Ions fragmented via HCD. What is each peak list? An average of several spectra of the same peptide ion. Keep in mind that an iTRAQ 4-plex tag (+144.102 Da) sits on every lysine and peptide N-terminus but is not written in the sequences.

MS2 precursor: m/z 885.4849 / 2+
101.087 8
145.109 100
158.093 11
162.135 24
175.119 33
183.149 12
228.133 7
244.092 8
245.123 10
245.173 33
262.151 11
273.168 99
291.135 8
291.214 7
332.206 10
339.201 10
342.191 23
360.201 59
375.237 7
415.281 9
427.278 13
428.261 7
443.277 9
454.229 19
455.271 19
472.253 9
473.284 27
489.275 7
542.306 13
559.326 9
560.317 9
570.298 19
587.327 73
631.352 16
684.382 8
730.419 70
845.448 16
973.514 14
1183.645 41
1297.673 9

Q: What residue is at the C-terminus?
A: That is arginine (R).

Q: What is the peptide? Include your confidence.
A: QSLNPLQDVAANISR
Confidence: firm
Competing matches: none

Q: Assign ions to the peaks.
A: 175.119: y_1, 262.151: y_2, 375.237: y_3, 489.275: y_4, 560.317: y_5, 631.352: y_6, 730.419: y_7, 845.448: y_8, 973.514: y_9, 1183.645: y_11, 1297.673: y_12, 273.168: b_1, 360.201: b_2, 473.284: b_3, 587.327: b_4, 684.382: b_5, 158.093: y_1-NH3, 245.123: y_2-NH3, 472.253: y_4-NH3, 542.306: y_5-H2O, 342.191: b_2-H2O, 455.271: b_3-H2O, 570.298: b_4-NH3, 245.173: a_1, 332.206: a_2, 559.326: a_4, 228.133: internal-LN, 244.092: internal-QD, 339.201: internal-PLQ, 454.229: internal-PLQD, 145.109: tag ion